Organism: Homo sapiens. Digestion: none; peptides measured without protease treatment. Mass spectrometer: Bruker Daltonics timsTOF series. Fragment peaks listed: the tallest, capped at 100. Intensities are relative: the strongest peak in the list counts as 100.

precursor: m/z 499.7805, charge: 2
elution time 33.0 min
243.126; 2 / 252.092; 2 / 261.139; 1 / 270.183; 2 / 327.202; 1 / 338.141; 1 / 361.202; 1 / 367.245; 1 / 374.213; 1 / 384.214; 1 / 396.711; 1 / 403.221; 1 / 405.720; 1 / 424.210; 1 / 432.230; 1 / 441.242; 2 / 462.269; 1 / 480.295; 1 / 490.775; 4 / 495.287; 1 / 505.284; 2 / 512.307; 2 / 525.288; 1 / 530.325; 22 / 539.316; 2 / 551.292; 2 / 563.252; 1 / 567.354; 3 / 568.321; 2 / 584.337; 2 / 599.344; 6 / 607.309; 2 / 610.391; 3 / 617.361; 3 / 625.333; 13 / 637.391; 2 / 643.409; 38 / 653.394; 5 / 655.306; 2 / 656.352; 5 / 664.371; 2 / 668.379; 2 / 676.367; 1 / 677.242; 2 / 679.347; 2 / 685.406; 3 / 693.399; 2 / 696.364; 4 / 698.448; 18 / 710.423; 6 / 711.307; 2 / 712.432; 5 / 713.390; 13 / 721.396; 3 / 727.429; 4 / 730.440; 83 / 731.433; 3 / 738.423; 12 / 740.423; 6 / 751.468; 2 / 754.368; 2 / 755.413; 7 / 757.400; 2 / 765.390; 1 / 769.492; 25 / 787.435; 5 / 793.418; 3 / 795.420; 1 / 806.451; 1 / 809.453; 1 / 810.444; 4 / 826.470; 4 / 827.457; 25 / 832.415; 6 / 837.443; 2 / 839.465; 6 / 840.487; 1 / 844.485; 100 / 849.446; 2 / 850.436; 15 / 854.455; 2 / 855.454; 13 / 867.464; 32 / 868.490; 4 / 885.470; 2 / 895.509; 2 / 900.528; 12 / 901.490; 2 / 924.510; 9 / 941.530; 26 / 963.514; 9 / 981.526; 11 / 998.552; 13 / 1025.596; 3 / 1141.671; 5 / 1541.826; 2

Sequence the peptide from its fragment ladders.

Given a precursor m/z of 499.7805 and a charge of 2+, the neutral mass equals 997.546 Da.

Take water plus a proton (19.018) as the start and read the y series from the C-terminus:
y2 261.139: +242.121 = maybe E + L/I, or K + N, or N + Q; order not shown
y4 530.325: +269.186 = maybe L/I + R; order not shown
y5 643.409: +113.084 = L/I
y6 730.440: +87.031 = S
y7 844.485: +114.045 = N
y8 941.530: +97.045 = P
Interval from the last y ion to the full peptide (MH+): 57.02 = G

We read the b series from the N-terminus, starting from a proton (1.007):
b? 625.333: +624.326 = an unassigned stretch
b? 738.423: +113.090 = L/I
b? 867.464: +129.041 = E
Interval from the last b ion to the full peptide (MH+ less H2O): 113.08 = L/I

Joining the ladders at b 625.333 and y 530.325: 156.10 = R

It matches GPNSLRLEI, which is 997.556 Da by calculation. The mass differences alone cannot distinguish L from I.

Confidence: confident, 99%
Peak annotations:
ion	m/z
y2-H2O	243.126
b3-NH3	252.092
y2	261.139
b4-H2O	338.141
b7-NH3++	361.202
y8-H2O++	462.269
parent-H2O++	490.775
y4-H2O	512.307
y4	530.325
int PNSLR	568.321
b6	625.333
y5	643.409
a7	710.423
y6-H2O	712.432
b7-NH3	721.396
y6	730.440
y6 13C	731.433
b7	738.423
y7-H2O	826.470
y7-NH3	827.457
a8	839.465
y7	844.485
b8-H2O	849.446
b8-NH3	850.436
b8	867.464
y8-NH3	924.510
y8	941.530
parent	998.552
Further peaks fit a co-eluting peptide: VMAPRTVLL, 2+, precursor 500.30. Ions: b6 656.352, y6 698.448, b7 755.413, y7 769.492, b8 868.490, y8 900.528